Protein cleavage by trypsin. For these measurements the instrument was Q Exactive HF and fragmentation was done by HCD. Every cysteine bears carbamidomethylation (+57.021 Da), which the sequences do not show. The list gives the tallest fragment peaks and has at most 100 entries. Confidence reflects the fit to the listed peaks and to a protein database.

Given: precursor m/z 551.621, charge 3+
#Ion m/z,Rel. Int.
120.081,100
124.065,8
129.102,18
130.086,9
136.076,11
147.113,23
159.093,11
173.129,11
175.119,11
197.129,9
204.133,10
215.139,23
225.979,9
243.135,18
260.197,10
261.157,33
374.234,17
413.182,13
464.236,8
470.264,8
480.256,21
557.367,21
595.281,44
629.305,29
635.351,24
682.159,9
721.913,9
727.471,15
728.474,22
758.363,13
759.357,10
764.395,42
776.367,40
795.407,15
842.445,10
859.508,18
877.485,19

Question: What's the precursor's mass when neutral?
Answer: 1651.841 Da, where the mass equals 3 times (m/z − 1.00728).

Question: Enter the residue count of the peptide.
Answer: The peptide is 14 residues long.

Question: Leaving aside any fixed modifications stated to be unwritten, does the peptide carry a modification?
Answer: No modifications to list.

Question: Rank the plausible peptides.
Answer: QHSYLFLENFIGGK (confidence 99%)

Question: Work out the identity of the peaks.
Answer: {"imm F": 120.08, "y1-H2O": 129.10, "y1-NH3": 130.09, "imm Y": 136.08, "y1": 147.11, "y2": 204.13, "int LE-CO": 215.14, "int LE": 243.14, "y3": 261.16, "y4": 374.23, "b5": 629.31, "y6": 635.35, "b6-H2O": 758.36, "b6-NH3": 759.36, "y7": 764.40, "b6": 776.37, "y8": 877.49}

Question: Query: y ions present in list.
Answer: y1, y2, y3, y4, y6, y7 and y8.

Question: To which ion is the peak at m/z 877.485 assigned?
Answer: For m/z 877.485, the assignment is y8: the last 8 residues (LENFIGGK), charge 1+.

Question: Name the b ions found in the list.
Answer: b5 and b6.

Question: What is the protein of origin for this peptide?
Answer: HBS1-like protein (F2P81_024099, A0A6A4RT41), residues 859 to 872; the same sequence is also encoded elsewhere (other genes: 1).